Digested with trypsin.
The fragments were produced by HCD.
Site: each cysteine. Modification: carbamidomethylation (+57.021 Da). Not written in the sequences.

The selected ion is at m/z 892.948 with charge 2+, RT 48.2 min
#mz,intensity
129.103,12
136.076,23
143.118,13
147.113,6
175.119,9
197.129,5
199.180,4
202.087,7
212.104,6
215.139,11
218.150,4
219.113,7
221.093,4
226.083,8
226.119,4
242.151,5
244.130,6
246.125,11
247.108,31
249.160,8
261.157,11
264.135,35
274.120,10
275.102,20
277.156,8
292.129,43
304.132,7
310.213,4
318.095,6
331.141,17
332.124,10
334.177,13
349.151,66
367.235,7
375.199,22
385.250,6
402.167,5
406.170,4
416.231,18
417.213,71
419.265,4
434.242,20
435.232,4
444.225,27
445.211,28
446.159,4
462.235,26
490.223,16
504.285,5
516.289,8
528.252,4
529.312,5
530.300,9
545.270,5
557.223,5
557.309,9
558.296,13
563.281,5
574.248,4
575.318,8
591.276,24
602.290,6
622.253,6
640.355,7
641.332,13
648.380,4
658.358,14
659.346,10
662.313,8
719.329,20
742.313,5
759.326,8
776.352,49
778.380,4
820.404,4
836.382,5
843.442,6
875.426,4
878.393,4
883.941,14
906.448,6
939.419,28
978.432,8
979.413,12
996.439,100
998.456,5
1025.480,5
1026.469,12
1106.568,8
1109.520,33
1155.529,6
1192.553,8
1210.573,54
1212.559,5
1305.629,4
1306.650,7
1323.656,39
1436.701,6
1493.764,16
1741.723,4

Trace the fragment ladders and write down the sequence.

The 2+ precursor ion, m/z 892.948, has neutral mass 1783.881 Da.

Stepping through the y ions from the C-terminus, beginning from water plus a proton (19.018):
y1 147.113: +128.095 = K
y2 261.157: +114.044 = N
y3 375.199: +114.042 = N
y4 490.223: +115.024 = D
y5 591.276: +101.053 = T
y6 662.313: +71.037 = A
y7 719.329: +57.016 = G
y8 776.352: +57.023 = G
y9 939.419: +163.067 = Y
y10 996.439: +57.020 = G
y11 1109.520: +113.081 = L/I
y12 1210.573: +101.053 = T
y13 1323.656: +113.083 = L/I
y15 1493.764: +170.108 = possibly A + V, or G + L/I
Subtract the last y ion from the whole peptide (MH+): 291.12 = possibly Q + Y

b series, read from the N-terminus, beginning at a proton (1.007):
b2 292.129: +291.122 = possibly Q + Y
b3 349.151: +57.022 = G
b4 462.235: +113.084 = L/I
b5 575.318: +113.083 = L/I

The steps fix {291.122}GLLTLGYGGATDNNK, where a mass stands for residues that they leave open. L stands for leucine or isoleucine, which have the same mass.

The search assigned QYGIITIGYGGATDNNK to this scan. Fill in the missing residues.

QY weighs 291.122, for the gap of 291.122.
Total: 1783.874 Da calculated, 1783.881 Da from the precursor.

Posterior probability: 0.99
Marked peaks: y10 at 996.439 | b3 at 349.151 | y12 at 1210.573 | y8 at 776.352 | b2 at 292.129 | y13 at 1323.656 | a2 at 264.135 | y11 at 1109.520 | b4-NH3 at 445.211 | y9 at 939.419 | b4-H2O at 444.225 | b4 at 462.235 | y5 at 591.276 | Y immonium at 136.076 | y3 at 375.199 | y7 at 719.329 | b2-NH3 at 275.102 | a4 at 434.242 | b3-H2O at 331.141 | y4 at 490.223 | y15 at 1493.764 | b6-H2O at 658.358 | parent-H2O^2 at 883.941 | int(YGI) at 334.177 | b5-NH3 at 558.296 | y10-NH3 at 979.413 | y1-H2O at 129.103 | int(IT) at 215.139 | y2 at 261.157 | b3-NH3 at 332.124 | b6-NH3 at 659.346 | b2-H2O at 274.120 | b5-H2O at 557.309 | y12-H2O at 1192.553 | y6 at 662.313 | y10-H2O at 978.432 | b5 at 575.318 | y8-NH3 at 759.326 | y2-NH3 at 244.130 | y1 at 147.113 | int(IT-H2O) at 197.129 | y5-NH3 at 574.248 | y16-NH3^2 at 820.404 | int(YG) at 221.093